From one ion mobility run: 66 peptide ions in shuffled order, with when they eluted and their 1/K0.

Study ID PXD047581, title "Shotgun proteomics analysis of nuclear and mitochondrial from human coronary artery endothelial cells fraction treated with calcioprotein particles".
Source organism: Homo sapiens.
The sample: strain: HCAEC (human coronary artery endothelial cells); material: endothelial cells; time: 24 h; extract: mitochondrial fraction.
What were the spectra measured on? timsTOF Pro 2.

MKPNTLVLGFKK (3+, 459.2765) RT 19.3 min; 1/K0 = 0.764
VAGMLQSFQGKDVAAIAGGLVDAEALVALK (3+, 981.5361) RT 52.1 min; 1/K0 = 1.254
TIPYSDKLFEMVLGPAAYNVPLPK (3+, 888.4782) RT 51.8 min; 1/K0 = 1.129
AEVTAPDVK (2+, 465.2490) RT 11.9 min; 1/K0 = 0.790
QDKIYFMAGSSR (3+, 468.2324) RT 18.1 min; 1/K0 = 0.788
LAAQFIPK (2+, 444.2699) RT 22.2 min; 1/K0 = 0.781
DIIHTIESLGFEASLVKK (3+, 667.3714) RT 50.1 min; 1/K0 = 0.927
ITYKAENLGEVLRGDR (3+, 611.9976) RT 24.6 min; 1/K0 = 0.895
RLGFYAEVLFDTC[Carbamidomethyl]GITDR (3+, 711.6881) RT 45.4 min; 1/K0 = 0.883
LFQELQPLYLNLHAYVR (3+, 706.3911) RT 47.4 min; 1/K0 = 0.966
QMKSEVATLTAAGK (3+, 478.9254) RT 14.0 min; 1/K0 = 0.769
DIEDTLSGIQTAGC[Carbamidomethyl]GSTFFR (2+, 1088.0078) RT 45.4 min; 1/K0 = 1.192
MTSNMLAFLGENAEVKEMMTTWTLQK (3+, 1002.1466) RT 51.6 min; 1/K0 = 1.073
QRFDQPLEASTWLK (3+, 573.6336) RT 33.5 min; 1/K0 = 0.797
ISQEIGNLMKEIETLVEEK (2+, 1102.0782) RT 52.6 min; 1/K0 = 1.333
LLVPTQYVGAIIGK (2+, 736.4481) RT 46.7 min; 1/K0 = 1.011
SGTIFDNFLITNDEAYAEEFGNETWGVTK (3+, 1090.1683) RT 52.4 min; 1/K0 = 1.187
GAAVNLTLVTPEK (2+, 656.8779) RT 30.0 min; 1/K0 = 0.922
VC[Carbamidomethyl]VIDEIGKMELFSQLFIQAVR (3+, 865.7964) RT 53.8 min; 1/K0 = 0.977
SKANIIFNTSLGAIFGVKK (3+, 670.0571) RT 42.2 min; 1/K0 = 0.939
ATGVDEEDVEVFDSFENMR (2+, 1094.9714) RT 44.6 min; 1/K0 = 1.184
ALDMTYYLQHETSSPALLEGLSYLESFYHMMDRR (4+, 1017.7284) RT 53.3 min; 1/K0 = 1.152
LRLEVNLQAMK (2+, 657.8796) RT 29.7 min; 1/K0 = 0.975
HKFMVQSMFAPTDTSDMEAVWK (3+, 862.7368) RT 41.3 min; 1/K0 = 0.971
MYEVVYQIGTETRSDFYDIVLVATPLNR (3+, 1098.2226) RT 52.0 min; 1/K0 = 1.273
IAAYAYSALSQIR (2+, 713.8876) RT 34.0 min; 1/K0 = 0.993
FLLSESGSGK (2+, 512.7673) RT 18.3 min; 1/K0 = 0.828
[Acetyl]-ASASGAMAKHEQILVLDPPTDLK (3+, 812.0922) RT 37.9 min; 1/K0 = 1.017
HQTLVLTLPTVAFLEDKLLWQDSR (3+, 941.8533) RT 51.8 min; 1/K0 = 1.093
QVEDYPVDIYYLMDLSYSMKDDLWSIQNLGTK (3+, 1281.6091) RT 53.7 min; 1/K0 = 1.201
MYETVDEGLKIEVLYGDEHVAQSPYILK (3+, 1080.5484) RT 44.2 min; 1/K0 = 1.224
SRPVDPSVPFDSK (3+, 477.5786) RT 17.8 min; 1/K0 = 0.761
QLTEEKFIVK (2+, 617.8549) RT 18.1 min; 1/K0 = 0.933
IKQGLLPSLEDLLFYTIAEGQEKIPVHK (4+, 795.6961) RT 52.3 min; 1/K0 = 1.001
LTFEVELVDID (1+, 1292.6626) RT 51.4 min; 1/K0 = 1.536
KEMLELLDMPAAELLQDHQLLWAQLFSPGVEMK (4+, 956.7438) RT 53.6 min; 1/K0 = 0.975
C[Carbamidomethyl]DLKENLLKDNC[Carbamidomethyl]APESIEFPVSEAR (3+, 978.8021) RT 36.0 min; 1/K0 = 1.019
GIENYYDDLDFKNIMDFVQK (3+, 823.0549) RT 50.5 min; 1/K0 = 0.922
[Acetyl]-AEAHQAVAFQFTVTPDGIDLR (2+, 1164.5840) RT 48.0 min; 1/K0 = 1.245
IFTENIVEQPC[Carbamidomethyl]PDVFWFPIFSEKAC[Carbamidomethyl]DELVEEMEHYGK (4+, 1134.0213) RT 53.1 min; 1/K0 = 1.186
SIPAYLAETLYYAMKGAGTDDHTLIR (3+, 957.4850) RT 51.0 min; 1/K0 = 1.160
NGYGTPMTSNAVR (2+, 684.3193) RT 14.6 min; 1/K0 = 0.927
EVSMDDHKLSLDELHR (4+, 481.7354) RT 21.7 min; 1/K0 = 0.780
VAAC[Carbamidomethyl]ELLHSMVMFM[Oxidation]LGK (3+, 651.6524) RT 52.3 min; 1/K0 = 0.892
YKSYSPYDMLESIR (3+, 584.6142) RT 37.4 min; 1/K0 = 0.810
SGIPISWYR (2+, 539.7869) RT 32.7 min; 1/K0 = 0.847
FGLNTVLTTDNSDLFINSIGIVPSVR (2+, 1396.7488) RT 52.5 min; 1/K0 = 1.378
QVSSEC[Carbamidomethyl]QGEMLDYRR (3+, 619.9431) RT 14.8 min; 1/K0 = 0.876
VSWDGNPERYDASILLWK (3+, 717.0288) RT 43.3 min; 1/K0 = 0.963
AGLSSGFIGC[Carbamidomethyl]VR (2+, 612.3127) RT 27.6 min; 1/K0 = 0.917
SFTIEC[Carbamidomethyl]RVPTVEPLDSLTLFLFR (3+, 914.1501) RT 53.3 min; 1/K0 = 1.018
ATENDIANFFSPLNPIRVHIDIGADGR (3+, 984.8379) RT 49.8 min; 1/K0 = 1.040
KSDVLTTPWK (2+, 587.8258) RT 19.4 min; 1/K0 = 0.878
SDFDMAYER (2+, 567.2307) RT 19.6 min; 1/K0 = 0.858
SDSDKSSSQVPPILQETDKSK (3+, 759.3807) RT 18.4 min; 1/K0 = 0.993
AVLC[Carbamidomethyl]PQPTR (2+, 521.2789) RT 11.8 min; 1/K0 = 0.812
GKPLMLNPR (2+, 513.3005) RT 11.9 min; 1/K0 = 0.855
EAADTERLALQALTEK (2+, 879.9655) RT 31.9 min; 1/K0 = 1.116
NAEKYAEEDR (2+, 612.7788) RT 7.3 min; 1/K0 = 0.881
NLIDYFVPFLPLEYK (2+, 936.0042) RT 54.1 min; 1/K0 = 1.142
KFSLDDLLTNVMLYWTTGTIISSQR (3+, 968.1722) RT 54.6 min; 1/K0 = 1.001
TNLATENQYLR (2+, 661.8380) RT 18.8 min; 1/K0 = 0.945
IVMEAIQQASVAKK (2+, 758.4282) RT 20.5 min; 1/K0 = 1.036
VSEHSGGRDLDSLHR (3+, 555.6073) RT 8.1 min; 1/K0 = 0.810
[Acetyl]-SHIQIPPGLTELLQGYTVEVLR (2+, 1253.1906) RT 53.6 min; 1/K0 = 1.310
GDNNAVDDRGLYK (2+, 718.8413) RT 10.9 min; 1/K0 = 0.956